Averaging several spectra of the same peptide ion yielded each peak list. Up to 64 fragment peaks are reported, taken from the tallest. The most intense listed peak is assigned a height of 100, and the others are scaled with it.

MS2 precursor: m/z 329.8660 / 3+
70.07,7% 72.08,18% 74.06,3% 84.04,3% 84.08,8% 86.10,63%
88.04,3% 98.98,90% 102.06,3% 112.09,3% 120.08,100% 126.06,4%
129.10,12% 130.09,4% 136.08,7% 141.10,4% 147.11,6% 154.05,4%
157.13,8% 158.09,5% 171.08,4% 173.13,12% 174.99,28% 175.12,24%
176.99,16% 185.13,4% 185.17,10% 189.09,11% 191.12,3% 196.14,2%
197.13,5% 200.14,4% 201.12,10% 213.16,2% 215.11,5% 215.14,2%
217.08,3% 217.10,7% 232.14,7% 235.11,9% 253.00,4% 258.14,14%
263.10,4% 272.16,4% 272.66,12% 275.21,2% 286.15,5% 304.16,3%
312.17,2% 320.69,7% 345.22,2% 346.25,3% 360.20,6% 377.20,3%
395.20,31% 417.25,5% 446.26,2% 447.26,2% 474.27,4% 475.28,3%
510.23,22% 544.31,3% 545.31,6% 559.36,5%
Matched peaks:
immonium V: 72.08
y1^2: 74.06
immonium E-H2O: 84.04
immonium K-NH3: 84.08
immonium L/I: 86.10
immonium E: 102.06
y1-H2O: 129.10
y1-NH3: 130.09
y1: 147.11
a2: 189.09
b2: 217.08
y2: 275.21
y3: 346.25
y5: 559.36
Sequence: SELVNVAKK, 99%
Modifications: none
Elemental formula: C43H78N12O14
Theoretical neutral mass: 986.5760 Da
Explained intensity: 21%
Protein match: Trigger factor (tig, P0A850)
Location: 30-38
Taxon: Escherichia coli

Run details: The sample was taken from Escherichia coli. Which fragmentation method? HCD.